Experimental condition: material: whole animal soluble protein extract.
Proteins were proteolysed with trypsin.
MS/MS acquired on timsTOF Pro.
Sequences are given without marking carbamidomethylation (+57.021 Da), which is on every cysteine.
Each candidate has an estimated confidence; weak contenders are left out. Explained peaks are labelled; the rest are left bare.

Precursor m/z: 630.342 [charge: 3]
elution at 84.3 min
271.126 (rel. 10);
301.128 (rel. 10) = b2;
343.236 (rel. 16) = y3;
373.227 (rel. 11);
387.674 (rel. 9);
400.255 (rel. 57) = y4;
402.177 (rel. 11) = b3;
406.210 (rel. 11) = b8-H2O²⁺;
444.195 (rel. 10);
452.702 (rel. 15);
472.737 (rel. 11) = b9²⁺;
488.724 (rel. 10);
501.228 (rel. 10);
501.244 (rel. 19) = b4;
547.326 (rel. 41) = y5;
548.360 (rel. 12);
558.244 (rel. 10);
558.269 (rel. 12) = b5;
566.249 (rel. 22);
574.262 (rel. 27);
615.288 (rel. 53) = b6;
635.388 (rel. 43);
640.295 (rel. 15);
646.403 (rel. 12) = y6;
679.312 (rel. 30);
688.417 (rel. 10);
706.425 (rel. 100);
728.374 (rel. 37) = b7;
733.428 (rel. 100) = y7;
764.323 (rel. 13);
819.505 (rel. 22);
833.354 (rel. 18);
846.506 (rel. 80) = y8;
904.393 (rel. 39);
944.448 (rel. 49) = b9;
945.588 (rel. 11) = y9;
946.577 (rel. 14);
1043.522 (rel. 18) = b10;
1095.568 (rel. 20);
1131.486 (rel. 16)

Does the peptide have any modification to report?
No.

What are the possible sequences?
HYTVGGLTDVLSVFGPVK
Confidence in the match: 0.99
Other possibilities: nothing close

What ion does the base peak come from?
Peak at m/z 733.428, assigned y7: the last 7 residues (SVFGPVK), charge 1+.

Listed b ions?
b2, b3, b4, b5, b6, b7, b9 and b10.

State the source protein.
Proteasome subunit alpha type-1 (EDS130_LOCUS2478, A0A813W0Y1, Adineta ricciae), residues 413 to 430 (not unique: other genes encoding it, 7).

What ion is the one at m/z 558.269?
The peak at m/z 558.269 is assigned to b5, which represents the first 5 residues (HYTVG), charge 1+.